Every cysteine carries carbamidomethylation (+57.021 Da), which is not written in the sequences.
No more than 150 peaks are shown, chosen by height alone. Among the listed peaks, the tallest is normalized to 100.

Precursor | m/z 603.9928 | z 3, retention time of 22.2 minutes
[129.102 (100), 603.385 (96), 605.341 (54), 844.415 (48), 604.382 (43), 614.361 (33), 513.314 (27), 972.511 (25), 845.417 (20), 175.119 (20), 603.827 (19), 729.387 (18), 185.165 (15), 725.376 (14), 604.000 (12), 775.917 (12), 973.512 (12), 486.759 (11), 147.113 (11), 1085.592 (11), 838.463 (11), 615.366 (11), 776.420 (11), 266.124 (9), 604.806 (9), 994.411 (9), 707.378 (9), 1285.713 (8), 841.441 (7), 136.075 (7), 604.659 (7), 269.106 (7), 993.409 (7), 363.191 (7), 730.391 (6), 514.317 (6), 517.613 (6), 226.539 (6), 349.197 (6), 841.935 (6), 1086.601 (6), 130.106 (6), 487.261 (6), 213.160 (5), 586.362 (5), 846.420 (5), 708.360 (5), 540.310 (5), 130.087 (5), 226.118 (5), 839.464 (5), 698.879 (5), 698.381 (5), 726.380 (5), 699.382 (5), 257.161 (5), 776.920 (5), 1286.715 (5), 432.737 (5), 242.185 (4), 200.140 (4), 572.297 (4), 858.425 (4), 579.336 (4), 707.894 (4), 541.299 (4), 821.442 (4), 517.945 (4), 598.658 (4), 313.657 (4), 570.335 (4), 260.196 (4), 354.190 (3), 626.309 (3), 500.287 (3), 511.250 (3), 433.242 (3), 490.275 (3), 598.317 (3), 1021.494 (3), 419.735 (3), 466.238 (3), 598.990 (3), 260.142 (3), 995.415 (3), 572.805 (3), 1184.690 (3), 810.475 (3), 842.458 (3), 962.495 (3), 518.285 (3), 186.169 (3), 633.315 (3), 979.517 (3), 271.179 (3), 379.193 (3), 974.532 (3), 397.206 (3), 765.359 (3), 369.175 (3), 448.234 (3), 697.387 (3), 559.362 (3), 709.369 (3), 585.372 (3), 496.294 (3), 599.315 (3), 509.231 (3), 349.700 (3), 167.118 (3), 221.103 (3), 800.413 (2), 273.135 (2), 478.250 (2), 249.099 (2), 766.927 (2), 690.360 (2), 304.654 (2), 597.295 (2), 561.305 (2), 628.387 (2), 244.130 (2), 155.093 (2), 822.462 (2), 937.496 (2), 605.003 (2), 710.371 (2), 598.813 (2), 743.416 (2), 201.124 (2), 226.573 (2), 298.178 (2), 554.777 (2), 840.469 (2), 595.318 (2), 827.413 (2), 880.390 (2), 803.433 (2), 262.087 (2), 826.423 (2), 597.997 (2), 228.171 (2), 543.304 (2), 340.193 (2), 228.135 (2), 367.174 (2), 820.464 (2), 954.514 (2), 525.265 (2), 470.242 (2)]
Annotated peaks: y1 175.119; y4 513.314; y4 2+ 257.161; y5 614.361; y6 729.387; y7 844.415; y8 972.511; y8 2+ 486.759; y9 1085.592; y9 2+ 543.304; y11 1285.713; y13 2+ 775.917; y13 3+ 517.613; y14 2+ 841.441; b2 260.142; b3 397.206; b4 525.265; b5 626.309; b5 2+ 313.657; b6 725.376; b6 2+ 363.191; b7 838.463; b7 2+ 419.735; b9 2+ 541.299; y2-NH3 271.179; y8-NH3 2+ 478.250; y12-H2O 2+ 698.381; y12-NH3 2+ 698.879; b3-H2O 379.193; b5-H2O 2+ 304.654; b6-H2O 2+ 354.190; prec-NH3 3+ 598.317; int(VI-CO) 185.165; int(TV) 201.124; int(VI) 213.160; int(PQ) 226.118; int(IK) 242.185; int(KD) 244.130; int(HQ) 266.124; int(MH) 269.106; int(HQT) 367.174; int(HQTV) 466.238; int(VI-CO) iso1 186.169; y8 2+ iso1 487.261; y4 iso1 514.317; y13 3+ iso1 517.945; y5 iso1 615.366; y12-NH3 2+ iso1 699.382; b6 iso1 726.380; y6 iso1 730.391; y13 2+ iso1 776.420; y13 2+ iso2 776.920; b7 iso1 839.464; b7 iso2 840.469; y7 iso1 845.417; y7 iso2 846.420; y8 iso1 973.512; y9 iso1 1086.601; y11 iso1 1286.715
Candidate sequences:
1. KMHQTVIKDDTPQIR | almost certain, 99%
Molecular formula: C77H132N24O24S; Theoretical neutral mass: 1808.9567 Da; Share of listed intensity explained: 44%; Backbone bonds with an ion: 12 of 14; Organism: Fervidobacterium pennivorans; Stretches of unproven order: P12-I14

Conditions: The sample is from Fervidobacterium pennivorans DSM 9078. Recorded for this sample: strain: DSM 9078; genome: CP003260. The protein sample was treated with trypsin for digestion. Acquired on Orbitrap Exploris 480.